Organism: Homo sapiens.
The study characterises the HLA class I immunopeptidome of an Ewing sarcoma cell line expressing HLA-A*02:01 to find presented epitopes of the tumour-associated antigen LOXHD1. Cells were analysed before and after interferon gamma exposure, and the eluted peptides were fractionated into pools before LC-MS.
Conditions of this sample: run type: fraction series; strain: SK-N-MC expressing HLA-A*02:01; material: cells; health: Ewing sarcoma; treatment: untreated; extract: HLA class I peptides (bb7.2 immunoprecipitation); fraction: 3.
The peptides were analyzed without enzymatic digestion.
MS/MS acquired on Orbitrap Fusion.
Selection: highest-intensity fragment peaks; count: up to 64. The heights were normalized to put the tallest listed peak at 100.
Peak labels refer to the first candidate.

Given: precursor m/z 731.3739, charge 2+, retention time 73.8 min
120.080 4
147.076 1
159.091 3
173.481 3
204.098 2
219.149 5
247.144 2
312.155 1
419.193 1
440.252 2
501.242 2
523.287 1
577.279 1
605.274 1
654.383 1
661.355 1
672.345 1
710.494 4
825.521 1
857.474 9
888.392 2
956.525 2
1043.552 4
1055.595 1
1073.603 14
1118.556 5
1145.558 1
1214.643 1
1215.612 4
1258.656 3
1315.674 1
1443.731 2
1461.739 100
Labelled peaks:
120.080 → imm(F)
147.076 → y1
159.091 → imm(W)
204.098 → y2
219.149 → a2
247.144 → b2
312.155 → PVD internal
419.193 → b4
440.252 → PVDK internal
577.279 → a5
605.274 → b5
654.383 → PVDKTI internal
661.355 → y6
857.474 → y8
1043.552 → y9
1145.558 → b10
1215.612 → y11
1258.656 → b11
1315.674 → b12
1461.739 → precursor
Possible peptides:
1. FVGDWPVDKTIGQ (99%)
Modified residues: none
Molecular formula: C68H100N16O20
Cleavages seen: 7 of 12
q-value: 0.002
Measured neutral mass: 1460.733 Da